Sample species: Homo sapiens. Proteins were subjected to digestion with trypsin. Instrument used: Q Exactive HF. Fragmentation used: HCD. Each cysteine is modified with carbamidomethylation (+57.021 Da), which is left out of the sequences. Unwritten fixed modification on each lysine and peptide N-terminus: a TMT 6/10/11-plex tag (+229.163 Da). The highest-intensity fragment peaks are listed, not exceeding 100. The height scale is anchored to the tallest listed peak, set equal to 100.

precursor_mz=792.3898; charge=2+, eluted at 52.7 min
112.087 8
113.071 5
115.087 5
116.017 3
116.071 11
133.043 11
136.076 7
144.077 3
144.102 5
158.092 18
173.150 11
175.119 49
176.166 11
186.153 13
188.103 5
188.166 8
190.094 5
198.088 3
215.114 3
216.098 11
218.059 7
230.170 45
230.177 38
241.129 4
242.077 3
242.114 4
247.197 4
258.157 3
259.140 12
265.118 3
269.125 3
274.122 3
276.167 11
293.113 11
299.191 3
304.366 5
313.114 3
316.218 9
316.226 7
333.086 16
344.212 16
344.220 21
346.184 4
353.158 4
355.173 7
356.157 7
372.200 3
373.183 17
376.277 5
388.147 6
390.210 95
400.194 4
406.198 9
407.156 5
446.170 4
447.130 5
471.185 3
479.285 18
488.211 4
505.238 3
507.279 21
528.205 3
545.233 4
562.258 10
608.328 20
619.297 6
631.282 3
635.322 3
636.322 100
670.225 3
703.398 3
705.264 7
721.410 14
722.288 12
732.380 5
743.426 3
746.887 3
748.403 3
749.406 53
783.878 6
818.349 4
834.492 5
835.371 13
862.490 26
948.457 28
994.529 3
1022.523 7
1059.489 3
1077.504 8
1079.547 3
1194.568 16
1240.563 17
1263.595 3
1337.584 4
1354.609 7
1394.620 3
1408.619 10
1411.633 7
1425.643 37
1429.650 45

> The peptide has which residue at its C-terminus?
Residue: arginine (R).

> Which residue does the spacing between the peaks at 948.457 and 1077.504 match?
They sit 129.047 apart, and that matches glutamate (E) (residue mass 129.043).

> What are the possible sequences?
NYELLCGDNTR (confidence 99%)

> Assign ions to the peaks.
{"636.322": "b3", "390.210": "y3", "749.406": "b4", "175.119": "y1", "230.170": "intact tag", "948.457": "y8", "862.490": "b5", "507.279": "b2", "608.328": "a3", "479.285": "a2", "158.092": "y1-NH3", "1240.563": "y10", "373.183": "y3-NH3", "344.212": "b1", "1194.568": "b8", "333.086": "int. CGD", "721.410": "a4", "835.371": "y7", "722.288": "y6", "259.140": "y2-NH3", "276.167": "y2", "133.043": "C(cam) immonium", "293.113": "int. YE", "216.098": "int. NT", "562.258": "y5", "406.198": "int. YEL", "316.218": "a1", "112.087": "R-NH3 immonium", "1077.504": "y9", "218.059": "int. CG", "1022.523": "b6", "136.076": "Y immonium", "705.264": "y6-NH3", "783.878": "parent-NH3++", "619.297": "b3-NH3", "388.147": "int. GDNT", "447.130": "int. CGDN", "188.103": "int. NT-CO", "834.492": "a5", "732.380": "b4-NH3", "545.233": "y5-NH3", "488.211": "y4-NH3", "818.349": "y7-NH3", "446.170": "int. LCGD", "1059.489": "y9-H2O", "1079.547": "b7", "505.238": "y4", "198.088": "int. NT-H2O", "265.118": "int. YE-CO", "994.529": "a6", "372.200": "y3-H2O", "258.157": "y2-H2O", "274.122": "int. LC"}

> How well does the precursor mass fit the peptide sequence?
Theoretical m/z 792.3879; mass error +2.4 ppm.